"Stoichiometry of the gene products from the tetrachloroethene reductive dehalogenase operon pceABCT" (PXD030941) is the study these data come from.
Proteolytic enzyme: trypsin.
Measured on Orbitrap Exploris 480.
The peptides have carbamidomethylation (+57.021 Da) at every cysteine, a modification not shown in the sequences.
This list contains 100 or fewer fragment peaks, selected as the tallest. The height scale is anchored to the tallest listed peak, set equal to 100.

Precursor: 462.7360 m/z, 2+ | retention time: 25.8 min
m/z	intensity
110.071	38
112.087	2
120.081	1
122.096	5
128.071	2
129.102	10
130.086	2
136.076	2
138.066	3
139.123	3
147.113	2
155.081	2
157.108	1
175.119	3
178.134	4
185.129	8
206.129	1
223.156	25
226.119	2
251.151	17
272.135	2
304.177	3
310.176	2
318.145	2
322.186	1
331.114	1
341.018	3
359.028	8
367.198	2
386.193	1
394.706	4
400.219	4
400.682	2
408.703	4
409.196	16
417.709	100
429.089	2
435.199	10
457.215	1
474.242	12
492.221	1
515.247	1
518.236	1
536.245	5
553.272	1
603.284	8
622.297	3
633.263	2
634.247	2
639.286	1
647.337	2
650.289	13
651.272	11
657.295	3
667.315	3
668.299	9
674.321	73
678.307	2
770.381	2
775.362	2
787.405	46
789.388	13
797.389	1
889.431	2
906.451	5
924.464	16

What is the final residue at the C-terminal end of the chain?
R = arginine.

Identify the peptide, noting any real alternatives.
* HLAEGQNR, almost certain

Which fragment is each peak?
175.119: y1 | 474.242: y4 | 603.284: y5 | 674.321: y6 | 787.405: y7 | 251.151: b2 | 322.186: b3 | 226.119: b4++ | 157.108: y1-H2O | 272.135: y2-NH3 | 457.215: y4-NH3 | 657.295: y6-NH3 | 770.381: y7-NH3 | 304.177: b3-H2O | 223.156: a2 | 924.464: p | 185.129: internal-LA | 110.071: imm H | 112.087: imm R-NH3

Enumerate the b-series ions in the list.
b2, b3 and b4.